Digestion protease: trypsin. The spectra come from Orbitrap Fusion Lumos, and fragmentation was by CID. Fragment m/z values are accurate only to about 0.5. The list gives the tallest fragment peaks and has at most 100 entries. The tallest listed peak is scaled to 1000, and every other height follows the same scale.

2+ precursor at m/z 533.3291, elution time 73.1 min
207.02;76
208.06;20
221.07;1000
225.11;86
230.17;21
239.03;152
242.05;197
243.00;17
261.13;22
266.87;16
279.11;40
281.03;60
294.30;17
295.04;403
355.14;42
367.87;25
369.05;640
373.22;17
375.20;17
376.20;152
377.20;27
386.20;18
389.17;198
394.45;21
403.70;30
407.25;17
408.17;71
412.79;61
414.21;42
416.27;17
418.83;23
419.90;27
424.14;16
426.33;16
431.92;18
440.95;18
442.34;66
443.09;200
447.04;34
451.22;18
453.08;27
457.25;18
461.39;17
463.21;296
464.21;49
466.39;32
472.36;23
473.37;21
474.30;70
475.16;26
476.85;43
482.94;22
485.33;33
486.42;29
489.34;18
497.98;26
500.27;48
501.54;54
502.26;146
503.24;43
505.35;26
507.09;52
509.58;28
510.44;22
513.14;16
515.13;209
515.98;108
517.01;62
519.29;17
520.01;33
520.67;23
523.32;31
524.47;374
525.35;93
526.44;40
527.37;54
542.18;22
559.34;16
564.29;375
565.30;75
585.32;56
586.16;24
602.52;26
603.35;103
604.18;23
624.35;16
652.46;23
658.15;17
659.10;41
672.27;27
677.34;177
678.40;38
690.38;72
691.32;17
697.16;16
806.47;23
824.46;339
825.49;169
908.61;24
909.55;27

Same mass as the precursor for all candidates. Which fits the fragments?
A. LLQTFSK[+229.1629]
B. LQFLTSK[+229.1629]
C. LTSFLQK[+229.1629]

Candidate B. Matched b and y ions by option: 7 for A, 12 for B and 4 for C.

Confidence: secure, 99%
Assigned peaks: [(225.11, "b2-NH3"), (242.05, "b2"), (376.20, "y1"), (377.20, "y1 iso1"), (389.17, "b3"), (463.21, "y2"), (464.21, "y2 iso1"), (474.30, "a4"), (502.26, "b4"), (503.24, "b4 iso1"), (524.47, "parent-H2O++"), (564.29, "y3"), (565.30, "y3 iso1"), (585.32, "b5-H2O"), (586.16, "b5-H2O iso1"), (603.35, "b5"), (604.18, "b5 iso1"), (672.27, "b6-H2O"), (677.34, "y4"), (678.40, "y4 iso1"), (690.38, "b6"), (691.32, "b6 iso1"), (806.47, "y5-H2O"), (824.46, "y5"), (825.49, "y5 iso1")]